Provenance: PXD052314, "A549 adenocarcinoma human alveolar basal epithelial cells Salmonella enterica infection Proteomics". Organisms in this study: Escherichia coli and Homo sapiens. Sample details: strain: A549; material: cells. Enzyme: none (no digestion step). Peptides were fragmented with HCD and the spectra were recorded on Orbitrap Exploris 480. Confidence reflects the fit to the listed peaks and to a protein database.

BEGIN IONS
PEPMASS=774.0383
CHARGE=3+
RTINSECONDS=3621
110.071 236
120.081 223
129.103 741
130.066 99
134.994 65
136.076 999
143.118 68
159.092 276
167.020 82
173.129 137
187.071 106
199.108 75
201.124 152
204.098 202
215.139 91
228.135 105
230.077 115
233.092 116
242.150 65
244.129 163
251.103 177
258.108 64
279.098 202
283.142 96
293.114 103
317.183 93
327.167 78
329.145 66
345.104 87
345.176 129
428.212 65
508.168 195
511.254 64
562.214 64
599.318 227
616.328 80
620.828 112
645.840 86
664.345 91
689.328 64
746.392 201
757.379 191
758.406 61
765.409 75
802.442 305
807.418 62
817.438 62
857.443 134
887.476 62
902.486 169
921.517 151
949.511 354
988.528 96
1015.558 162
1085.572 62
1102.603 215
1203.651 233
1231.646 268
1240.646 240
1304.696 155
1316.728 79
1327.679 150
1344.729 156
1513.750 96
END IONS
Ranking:
1) YDNDVTVWSPQGRIHQIEY, 90%
Mods: none
Chemical formula: C104H150N28O33
Explained intensity: 35%
Bond coverage: 7 of 18
Source protein: Proteasome subunit alpha type-1 (PSMA1, P25786)
Taxon: Homo sapiens
Observed mass: 2319.093 Da
Residues whose order the peaks leave open: Y1-D2, N3-D4, T6-V7, P10-I14, H15-Y19
Interpreted peaks: 689.33 is y5, 1240.65 is y10, 620.83 is y10^2+, 1327.68 is y11, 664.35 is y11^2+, 1513.75 is y12, 757.38 is y12^2+, 857.44 is y14^2+, 279.10 is b2, 508.17 is b4, 293.11 is y2-18, 251.10 is a2, 283.14 is internal PQG, 329.15 is internal NDV, 345.10 is internal DND, 110.07 is Imm-H, 136.08 is Imm-Y, 159.09 is Imm-W